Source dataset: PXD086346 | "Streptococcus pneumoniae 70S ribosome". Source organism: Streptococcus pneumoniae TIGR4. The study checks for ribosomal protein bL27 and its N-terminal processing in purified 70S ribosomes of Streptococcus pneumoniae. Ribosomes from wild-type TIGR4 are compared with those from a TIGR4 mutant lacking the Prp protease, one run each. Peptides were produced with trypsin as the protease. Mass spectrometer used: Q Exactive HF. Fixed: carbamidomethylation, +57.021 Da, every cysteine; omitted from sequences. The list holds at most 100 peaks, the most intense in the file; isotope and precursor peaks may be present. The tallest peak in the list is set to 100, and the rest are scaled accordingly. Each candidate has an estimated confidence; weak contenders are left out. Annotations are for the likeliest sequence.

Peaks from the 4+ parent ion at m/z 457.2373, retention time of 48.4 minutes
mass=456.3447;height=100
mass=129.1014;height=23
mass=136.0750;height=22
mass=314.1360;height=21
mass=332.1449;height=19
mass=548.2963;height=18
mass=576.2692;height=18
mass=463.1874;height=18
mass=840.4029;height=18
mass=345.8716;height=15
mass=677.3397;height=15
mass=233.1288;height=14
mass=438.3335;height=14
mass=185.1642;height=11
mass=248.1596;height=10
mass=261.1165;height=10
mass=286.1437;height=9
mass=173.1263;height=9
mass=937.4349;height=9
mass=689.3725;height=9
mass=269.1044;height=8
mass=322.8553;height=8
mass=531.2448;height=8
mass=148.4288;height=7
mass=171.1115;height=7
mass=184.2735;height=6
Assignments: 129.1014 (y1-H2O+), 136.0750 (Imm-Y), 248.1596 (y2+), 269.1044 (HM internal), 314.1360 (b3-H2O+), 332.1449 (b3+), 463.1874 (b4+), 548.2963 (y5+), 576.2692 (b5+), 677.3397 (y6+), 840.4029 (y7+)
What it could be:
1) GHHMILVTPYEGDKTK [90%]
Modifications: none; Chemical formula: C81H128N22O24S; Mass error: +0.5 ppm; Share of listed intensity explained: 45%; Backbone bonds with an ion: 7 of 15; From protein: Acyltransferase 3 domain-containing protein (SP_2057, A0A0H2URY7); Taxon: Streptococcus pneumoniae; Measured neutral mass: 1824.920 Da